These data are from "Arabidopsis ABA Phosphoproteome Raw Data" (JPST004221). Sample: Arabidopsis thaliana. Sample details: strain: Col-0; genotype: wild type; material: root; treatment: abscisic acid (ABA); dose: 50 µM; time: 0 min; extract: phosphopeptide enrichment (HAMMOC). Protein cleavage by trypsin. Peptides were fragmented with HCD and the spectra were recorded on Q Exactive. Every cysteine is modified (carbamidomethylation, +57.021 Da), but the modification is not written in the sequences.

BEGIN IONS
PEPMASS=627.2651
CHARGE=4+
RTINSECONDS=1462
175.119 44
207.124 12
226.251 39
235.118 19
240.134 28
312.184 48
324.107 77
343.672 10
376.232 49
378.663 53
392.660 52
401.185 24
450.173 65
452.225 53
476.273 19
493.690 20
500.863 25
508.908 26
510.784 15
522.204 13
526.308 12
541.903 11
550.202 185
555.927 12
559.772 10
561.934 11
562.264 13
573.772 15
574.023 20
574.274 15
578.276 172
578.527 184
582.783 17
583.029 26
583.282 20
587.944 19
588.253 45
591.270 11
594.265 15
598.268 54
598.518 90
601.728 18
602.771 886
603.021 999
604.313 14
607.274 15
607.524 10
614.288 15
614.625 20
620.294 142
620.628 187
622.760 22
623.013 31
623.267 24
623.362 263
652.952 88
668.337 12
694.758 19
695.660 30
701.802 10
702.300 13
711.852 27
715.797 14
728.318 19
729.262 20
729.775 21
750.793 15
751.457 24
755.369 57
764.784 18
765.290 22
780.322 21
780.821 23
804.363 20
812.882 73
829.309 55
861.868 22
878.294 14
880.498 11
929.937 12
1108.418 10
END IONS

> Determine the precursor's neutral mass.
2505.031 Da = 4 × (m/z − 1.00728).

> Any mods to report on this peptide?
Yes, report phosphorylation on S2 and phosphorylation on S13.

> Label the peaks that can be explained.
precursor-H3PO4++++ isotope 603.02 | precursor-H3PO4++++ 602.77 | y5 623.36 | b4 550.20 | y17+++ 652.95 | b2 324.11 | y15-H3PO4++ 812.88 | b7++ 450.17 | y14-H3PO4++ 755.37 | b15-H3PO4++ 829.31 | b4-H3PO4 452.23 | b6++ 392.66 | y6++ 376.23 | y5++ 312.18 | b11-H3PO4++ 588.25 | y1 175.12 | precursor-NH3++++ 623.01 | y13-H3PO4++ 711.85 | b7-H3PO4++ 401.19 | precursor-NH3++++ isotope 623.27 | y6 751.46 | precursor-H2O++++ 622.76 | b14-H3PO4++ isotope 765.29 | y15++ 861.87 | b8++ 493.69 | y14++ 804.36 | y8++ 476.27 | b12++ 694.76 | internal-PH 235.12 | y19+++ 728.32 | b14-H3PO4++ 764.78 | b10++ 601.73 | y9-H3PO4++ 510.78 | b15++ 878.29 | a4 522.20 | y12-H3PO4++ 668.34 | internal-PH-CO 207.12 | y17-H3PO4++ 929.94 | y4 526.31 | y7 880.50 | b6-H3PO4++ 343.67 | y9++ 559.77

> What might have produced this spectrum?
RS[+79.9663]PEPHDSSEADS[+79.9663]AEKPTHIR
Match probability: 99%

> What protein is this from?
Protein BTR1 (BTR1, Q9LZ82), residues 18 to 38; it is shared, with other genes numbering 2.

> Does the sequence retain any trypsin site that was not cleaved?
Count: 1. Location: after R1.

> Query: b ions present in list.
b2, b4, b6, b7, b8, b10, b12 and b15.

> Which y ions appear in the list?
y1, y4, y5, y6, y7, y8, y9, y14, y15, y17 and y19.